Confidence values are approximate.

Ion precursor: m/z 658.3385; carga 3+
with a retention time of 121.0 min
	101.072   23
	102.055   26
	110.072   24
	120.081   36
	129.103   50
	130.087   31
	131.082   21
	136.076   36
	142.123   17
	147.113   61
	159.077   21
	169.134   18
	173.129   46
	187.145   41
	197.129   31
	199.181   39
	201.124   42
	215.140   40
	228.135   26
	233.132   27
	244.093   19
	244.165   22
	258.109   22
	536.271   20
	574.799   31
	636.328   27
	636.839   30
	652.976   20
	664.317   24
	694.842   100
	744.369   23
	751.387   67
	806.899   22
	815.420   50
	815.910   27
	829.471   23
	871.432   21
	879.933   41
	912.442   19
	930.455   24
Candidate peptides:
1) LTEQLAGPLRQMQEC(cam)AK [0.90]
PTMs: carbamidomethylation on C15 | Formula: C82H141N25O27S2 | Monoisotopic mass: 1971.9870 Da | From protein: Exosome RNA helicase MTR4 (MTREX, P42285) | Taxon: Homo sapiens | Neutral mass: 1971.994 Da
Peaks accounted for:
	101.072   23 "imm Q"
	102.055   26 "imm E"
	110.072   24 "?"
	120.081   36 "?"
	129.103   50 "y1-H2O"
	130.087   31 "y1-NH3"
	131.082   21 "?"
	136.076   36 "?"
	142.123   17 "?"
	147.113   61 "y1"
	159.077   21 "?"
	169.134   18 "?"
	173.129   46 "?"
	187.145   41 "a2"
	197.129   31 "b2-H2O"
	199.181   39 "?"
	201.124   42 "y2-NH3"
	215.140   40 "b2"
	228.135   26 "?"
	233.132   27 "?"
	244.093   19 "?"
	244.165   22 "?"
	258.109   22 "EQ internal"
	536.271   20 "?"
	574.799   31 "?"
	636.328   27 "?"
	636.839   30 "?"
	652.976   20 "?"
	664.317   24 "?"
	694.842   100 "y12++"
	744.369   23 "?"
	751.387   67 "y13++"
	806.899   22 "y14-NH3++"
	815.420   50 "y14++"
	815.910   27 "?"
	829.471   23 "?"
	871.432   21 "y15-NH3++"
	879.933   41 "y15++"
	912.442   19 "?"
	930.455   24 "y16++"

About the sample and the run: Material from Homo sapiens was analysed. Experimental condition: material: colorectal tissue, microdissected cells (FFPE); clinical group: adenoma. Cleavage enzyme: trypsin. The experiment used HCD for fragmentation.